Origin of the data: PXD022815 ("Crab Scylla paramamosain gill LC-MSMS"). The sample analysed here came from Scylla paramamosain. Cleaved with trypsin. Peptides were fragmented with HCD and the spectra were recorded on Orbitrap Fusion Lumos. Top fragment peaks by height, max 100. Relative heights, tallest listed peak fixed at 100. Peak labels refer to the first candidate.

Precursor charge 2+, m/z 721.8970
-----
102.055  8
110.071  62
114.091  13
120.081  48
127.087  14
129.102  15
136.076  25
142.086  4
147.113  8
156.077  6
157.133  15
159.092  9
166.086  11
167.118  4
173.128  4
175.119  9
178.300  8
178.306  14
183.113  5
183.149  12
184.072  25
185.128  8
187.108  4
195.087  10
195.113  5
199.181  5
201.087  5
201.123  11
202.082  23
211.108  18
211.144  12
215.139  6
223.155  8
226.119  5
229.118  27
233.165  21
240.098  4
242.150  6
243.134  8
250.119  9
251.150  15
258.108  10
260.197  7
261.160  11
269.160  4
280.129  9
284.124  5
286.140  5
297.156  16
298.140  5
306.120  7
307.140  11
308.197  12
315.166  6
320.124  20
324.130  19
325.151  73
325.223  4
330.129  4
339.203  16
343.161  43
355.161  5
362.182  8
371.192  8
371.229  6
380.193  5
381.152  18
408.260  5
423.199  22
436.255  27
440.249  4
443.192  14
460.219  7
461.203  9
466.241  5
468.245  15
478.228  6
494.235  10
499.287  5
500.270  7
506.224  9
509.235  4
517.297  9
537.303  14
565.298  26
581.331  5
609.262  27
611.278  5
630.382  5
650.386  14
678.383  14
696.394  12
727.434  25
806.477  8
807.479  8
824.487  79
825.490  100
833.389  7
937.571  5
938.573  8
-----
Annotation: 147.11 y1, 260.20 y2, 517.30 y4, 630.38 y5, 727.43 y6, 824.49 y7, 937.57 y8, 142.09 b1, 229.12 b2, 343.16 b3, 506.22 b4, 129.10 y1-H2O, 371.23 y3-H2O, 499.29 y4-H2O, 500.27 y4-NH3, 806.48 y7-H2O, 211.11 b2-H2O, 325.15 b3-H2O, 114.09 a1, 201.12 a2, 315.17 a3, 478.23 a4, 308.20 internal-LPP, 339.20 internal-PLQ, 371.19 internal-LQE, 436.26 internal-PPLQ, 468.25 internal-PLQE, 565.30 internal-PPLQE, 581.33 internal-PLQEL, 678.38 internal-PPLQEL, 102.06 imm(E), 136.08 imm(Y), 807.48 y7-H2O 13C
Proposed peptides:
1. [Formyl]-ISNYLPPLQELK, 90%
Matched intensity: 40%